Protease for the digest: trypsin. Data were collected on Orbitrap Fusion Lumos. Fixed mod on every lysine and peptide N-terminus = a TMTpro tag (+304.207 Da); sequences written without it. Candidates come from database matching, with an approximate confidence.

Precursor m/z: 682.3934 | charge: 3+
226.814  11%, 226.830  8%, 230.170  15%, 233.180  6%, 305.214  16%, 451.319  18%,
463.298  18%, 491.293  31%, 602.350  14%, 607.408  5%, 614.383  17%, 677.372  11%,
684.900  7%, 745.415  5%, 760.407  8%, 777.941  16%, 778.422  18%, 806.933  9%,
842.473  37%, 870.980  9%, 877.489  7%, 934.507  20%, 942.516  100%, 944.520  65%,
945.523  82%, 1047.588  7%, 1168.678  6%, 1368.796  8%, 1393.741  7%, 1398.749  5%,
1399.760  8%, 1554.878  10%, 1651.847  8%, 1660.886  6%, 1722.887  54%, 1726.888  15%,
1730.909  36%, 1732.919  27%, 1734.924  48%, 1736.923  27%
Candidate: WWTVGIRPMYK
Probability: 0.99
Elemental formula: C86[13C]14H151N19[15N]4O20S
Precursor error: +0.3 ppm
Bond coverage: 10 of 10
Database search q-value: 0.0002
Order taken from the database: none
Fragment ions:
226.814  11% [unassigned], 226.830  8% [unassigned], 230.170  15% [unassigned], 233.180  6% [unassigned], 305.214  16% [tag ion], 451.319  18% [y1],
463.298  18% [a1], 491.293  31% [b1], 602.350  14% [b7^2], 607.408  5% [unassigned], 614.383  17% [y2], 677.372  11% [b2],
684.900  7% [y9^2], 745.415  5% [y3], 760.407  8% [b3-H2O], 777.941  16% [y10^2], 778.422  18% [b3], 806.933  9% [unassigned],
842.473  37% [y4], 870.980  9% [unassigned], 877.489  7% [b4], 934.507  20% [b5], 942.516  100% [unassigned], 944.520  65% [unassigned],
945.523  82% [unassigned], 1047.588  7% [b6], 1168.678  6% [y7], 1368.796  8% [y9], 1393.741  7% [unassigned], 1398.749  5% [unassigned],
1399.760  8% [unassigned], 1554.878  10% [y10], 1651.847  8% [unassigned], 1660.886  6% [unassigned], 1722.887  54% [unassigned], 1726.888  15% [unassigned],
1730.909  36% [unassigned], 1732.919  27% [unassigned], 1734.924  48% [unassigned], 1736.923  27% [unassigned]